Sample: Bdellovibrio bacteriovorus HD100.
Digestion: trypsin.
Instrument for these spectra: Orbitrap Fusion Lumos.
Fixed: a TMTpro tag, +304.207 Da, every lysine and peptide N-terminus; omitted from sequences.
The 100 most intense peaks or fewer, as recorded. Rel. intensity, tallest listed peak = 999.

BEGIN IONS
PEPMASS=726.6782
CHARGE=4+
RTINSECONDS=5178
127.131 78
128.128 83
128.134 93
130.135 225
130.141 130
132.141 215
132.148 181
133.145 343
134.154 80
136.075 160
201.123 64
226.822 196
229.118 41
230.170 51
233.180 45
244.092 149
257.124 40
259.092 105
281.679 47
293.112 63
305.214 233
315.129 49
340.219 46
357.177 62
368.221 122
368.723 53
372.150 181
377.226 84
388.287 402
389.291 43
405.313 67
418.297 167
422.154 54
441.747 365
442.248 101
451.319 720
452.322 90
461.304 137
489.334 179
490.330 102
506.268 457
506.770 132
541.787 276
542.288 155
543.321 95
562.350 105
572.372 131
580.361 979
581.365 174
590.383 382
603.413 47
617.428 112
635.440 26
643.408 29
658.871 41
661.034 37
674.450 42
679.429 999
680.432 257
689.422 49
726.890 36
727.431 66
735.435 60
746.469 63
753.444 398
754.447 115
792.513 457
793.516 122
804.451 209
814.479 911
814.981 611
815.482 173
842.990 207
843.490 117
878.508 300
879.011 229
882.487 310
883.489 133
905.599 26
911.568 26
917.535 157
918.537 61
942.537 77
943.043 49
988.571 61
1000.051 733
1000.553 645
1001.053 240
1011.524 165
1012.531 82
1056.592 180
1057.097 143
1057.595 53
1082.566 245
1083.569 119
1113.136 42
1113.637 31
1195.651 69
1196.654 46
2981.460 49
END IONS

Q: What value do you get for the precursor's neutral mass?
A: 2902.684 Da, which is the difference m/z − 1.00728 multiplied by 4.

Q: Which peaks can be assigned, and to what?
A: [(451.319, "y1 +K"), (580.361, "y2 +E"), (679.429, "y3 +V"), (340.219, "y3²⁺"), (792.513, "y4 +I"), (905.599, "y5 +I"), (911.568, "y11²⁺"), (418.297, "b1 +I"), (489.334, "b2 +A"), (590.383, "b3 +T"), (753.444, "b4 +Y"), (882.487, "b5 +E"), (1011.524, "b6 +E"), (1082.566, "b7 +A"), (1195.651, "b8 +L"), (814.479, "b9²⁺ +K"), (842.990, "b10²⁺ +G"), (878.508, "b11²⁺ +A"), (942.537, "b12²⁺ +Q"), (1000.051, "b13²⁺ +D"), (1056.592, "b14²⁺ +I"), (1113.136, "b15²⁺ +I"), (562.350, "y2-H2O"), (281.679, "y2-H2O²⁺"), (572.372, "b3-H2O"), (735.435, "b4-H2O"), (201.123, "internal-DI-CO"), (229.118, "internal-DI"), (244.092, "internal-QD"), (257.124, "internal-GAQ"), (259.092, "internal-EE"), (293.112, "internal-YE"), (315.129, "internal-AQD"), (357.177, "internal-QDI"), (372.150, "internal-GAQD"), (422.154, "internal-YEE"), (490.330, "internal-KG"), (603.413, "internal-LKG"), (617.428, "internal-ALK"), (674.450, "internal-ALKG"), (689.422, "internal-KGAQ"), (746.469, "internal-EALK"), (136.075, "Imm-Y"), (305.214, "tag ion"), (127.131, "reporter ion"), (128.128, "reporter ion"), (128.134, "reporter ion"), (130.135, "reporter ion"), (130.141, "reporter ion"), (132.141, "reporter ion"), (132.148, "reporter ion"), (133.145, "reporter ion"), (134.154, "reporter ion"), (452.322, "y1 13C"), (581.365, "y2 13C"), (680.432, "y3 13C"), (754.447, "b4 13C"), (793.516, "y4 13C"), (814.981, "b9²⁺ 13C"), (815.482, "b9²⁺ 13C2"), (843.490, "b10²⁺ 13C"), (879.011, "b11²⁺ 13C"), (883.489, "b5 13C"), (943.043, "b12²⁺ 13C"), (1000.553, "b13²⁺ 13C"), (1001.053, "b13²⁺ 13C2"), (1012.531, "b6 13C"), (1057.097, "b14²⁺ 13C"), (1057.595, "b14²⁺ 13C2"), (1083.569, "b7 13C"), (1113.637, "b15²⁺ 13C"), (1196.654, "b8 13C")]

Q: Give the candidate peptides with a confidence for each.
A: IATYEEALKGAQDIIVEK
Reliability: almost certain

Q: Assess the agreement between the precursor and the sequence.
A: m/z (calc) = 726.6782; error = 0.0 ppm.